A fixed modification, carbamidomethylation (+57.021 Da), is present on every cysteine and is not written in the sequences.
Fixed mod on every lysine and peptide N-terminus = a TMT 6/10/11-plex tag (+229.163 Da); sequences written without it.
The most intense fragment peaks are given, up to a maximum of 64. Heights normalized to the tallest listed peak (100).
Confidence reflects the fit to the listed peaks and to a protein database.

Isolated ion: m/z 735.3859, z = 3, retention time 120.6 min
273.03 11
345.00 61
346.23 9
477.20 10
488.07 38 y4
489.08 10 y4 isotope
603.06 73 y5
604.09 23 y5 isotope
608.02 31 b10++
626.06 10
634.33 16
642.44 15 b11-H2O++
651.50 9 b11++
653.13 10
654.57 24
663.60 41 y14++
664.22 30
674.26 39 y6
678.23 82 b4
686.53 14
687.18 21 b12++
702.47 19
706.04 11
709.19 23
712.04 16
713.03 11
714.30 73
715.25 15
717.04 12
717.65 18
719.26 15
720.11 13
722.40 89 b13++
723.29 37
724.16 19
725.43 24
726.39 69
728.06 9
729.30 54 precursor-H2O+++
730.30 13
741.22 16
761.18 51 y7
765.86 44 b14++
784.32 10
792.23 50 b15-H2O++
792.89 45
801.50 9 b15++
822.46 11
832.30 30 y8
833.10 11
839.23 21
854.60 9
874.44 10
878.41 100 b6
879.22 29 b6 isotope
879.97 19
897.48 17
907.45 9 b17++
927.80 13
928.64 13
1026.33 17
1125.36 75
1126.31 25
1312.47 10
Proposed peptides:
* FTVTSLPPAASAASADPESR (0.90)
Mods: only the fixed ones | Elemental formula: C93[13C]4H155N24[15N]O33 | Precursor error: +1.6 ppm | Source protein: Solute carrier family 12 member 5 (Slc12a5, Q91V14) | Location: 5-24 | Order not fixed by the main ion series: F1-T4, S5-L6, P7-A10, E18-R20

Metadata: Organisms in this study: Homo sapiens and Mus musculus. Conditions of this sample: material: hippocampus; tmt channels: Ubqln2 knockout and wild type littermates mixed; method: TMT10-plex SPS-MS3, Orbitrap Fusion; fraction: 10. The protease used was trypsin. Fragmentation was done with CID. The fragment scans are low resolution (about ±0.5 m/z).